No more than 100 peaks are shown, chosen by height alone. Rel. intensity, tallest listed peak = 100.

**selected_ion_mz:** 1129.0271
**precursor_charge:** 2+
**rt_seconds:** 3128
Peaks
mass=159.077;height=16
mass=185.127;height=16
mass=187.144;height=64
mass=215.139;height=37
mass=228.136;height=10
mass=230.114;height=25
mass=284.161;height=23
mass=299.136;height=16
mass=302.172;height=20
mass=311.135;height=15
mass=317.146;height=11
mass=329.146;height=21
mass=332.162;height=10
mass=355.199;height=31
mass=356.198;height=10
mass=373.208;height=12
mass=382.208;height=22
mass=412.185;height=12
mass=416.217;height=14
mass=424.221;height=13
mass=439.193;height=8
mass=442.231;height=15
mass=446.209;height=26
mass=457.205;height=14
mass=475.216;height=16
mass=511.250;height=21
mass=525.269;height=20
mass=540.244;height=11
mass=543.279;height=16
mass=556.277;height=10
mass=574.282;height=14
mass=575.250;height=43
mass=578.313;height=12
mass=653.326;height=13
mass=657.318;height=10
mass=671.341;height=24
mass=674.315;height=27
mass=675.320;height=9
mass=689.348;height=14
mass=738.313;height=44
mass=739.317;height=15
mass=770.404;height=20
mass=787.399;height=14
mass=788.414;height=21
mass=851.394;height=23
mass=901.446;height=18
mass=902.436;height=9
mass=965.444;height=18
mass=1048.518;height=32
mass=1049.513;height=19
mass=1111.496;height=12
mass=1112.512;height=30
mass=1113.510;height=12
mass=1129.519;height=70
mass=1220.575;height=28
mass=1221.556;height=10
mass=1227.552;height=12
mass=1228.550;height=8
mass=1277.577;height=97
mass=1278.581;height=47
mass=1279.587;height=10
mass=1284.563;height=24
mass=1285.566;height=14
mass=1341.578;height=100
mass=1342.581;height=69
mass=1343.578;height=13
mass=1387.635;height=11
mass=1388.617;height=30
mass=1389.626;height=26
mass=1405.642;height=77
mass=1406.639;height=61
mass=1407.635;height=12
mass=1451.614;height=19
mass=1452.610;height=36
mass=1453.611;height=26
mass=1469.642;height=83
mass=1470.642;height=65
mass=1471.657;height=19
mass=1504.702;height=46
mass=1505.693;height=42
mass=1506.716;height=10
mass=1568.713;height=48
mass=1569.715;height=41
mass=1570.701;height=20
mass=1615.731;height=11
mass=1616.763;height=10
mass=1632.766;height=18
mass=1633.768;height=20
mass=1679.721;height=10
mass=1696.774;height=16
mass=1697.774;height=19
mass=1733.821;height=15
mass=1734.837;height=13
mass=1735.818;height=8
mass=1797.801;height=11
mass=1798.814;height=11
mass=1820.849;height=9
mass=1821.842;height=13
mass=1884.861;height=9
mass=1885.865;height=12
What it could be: {"TISASTQVQGGDFNLYENM[+15.9949]R[+10.0083]": 0.99}
PTMs: oxidation on M19 and a heavy SILAC label on R20
Chemical formula: C88[13C]6H147N23[15N]4O35S
Error: +1.8 ppm
Source protein: Dihydropyrimidinase-related protein 5 (DPYSL5, Q9BPU6)
Location: 412-431
Protein's organism: Homo sapiens
Residues the ladder does not order: T1-I2
Explained peaks:
159.077	int. SA
185.127	y1
187.144	a2
215.139	b2
228.136	int. QV
230.114	int. TQ
284.161	b3-H2O
299.136	int. STQ-H2O
302.172	b3
317.146	int. STQ
332.162	y2
355.199	b4-H2O
373.208	b4
382.208	y3-CH4SO
416.217	int. STQV
442.231	b5-H2O
446.209	y3
511.250	y4-CH4SO
543.279	b6-H2O
575.250	y4
671.341	b7-H2O
674.315	y5-CH4SO
675.320	y5-CH4SO 13C
689.348	b7
738.313	y5
739.317	y5 13C
770.404	b8-H2O
787.399	y6-CH4SO
788.414	b8
851.394	y6
901.446	y7-CH4SO
965.444	y7
1048.518	y8-CH4SO
1049.513	y8-CH4SO 13C
1112.512	y8
1113.510	y8 13C
1227.552	y9
1228.550	y9 13C
1277.577	y11-CH4SO
1278.581	y11-CH4SO 13C
1279.587	y11-CH4SO 13C2
1284.563	y10
1285.566	y10 13C
1341.578	y11
1342.581	y11 13C
1343.578	y11 13C2
1405.642	y12-CH4SO
1406.639	y12-CH4SO 13C
1407.635	y12-CH4SO 13C2
1451.614	y12-H2O
1452.610	y12-NH3
1453.611	y12-NH3 13C
1469.642	y12
1470.642	y12 13C
1471.657	y12 13C2
1504.702	y13-CH4SO
1505.693	y13-CH4SO 13C
1568.713	y13
1569.715	y13 13C
1632.766	y14-CH4SO
1633.768	y14-CH4SO 13C
1679.721	y14-NH3
1696.774	y14
1697.774	y14 13C
1733.821	y15-CH4SO
1734.837	y15-CH4SO 13C
1797.801	y15
1798.814	y15 13C
1820.849	y16-CH4SO
1821.842	y16-CH4SO 13C
1884.861	y16
1885.865	y16 13C

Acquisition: The biological material was derived from Homo sapiens. Sample conditions: strain: HAP1; material: cells; dose: 5 µM; time: 4 hours; extract: diGly (ubiquitin remnant) peptide enrichment. enzyme=trypsin. Acquisition details: instrument Q Exactive Plus, fragmentation HCD.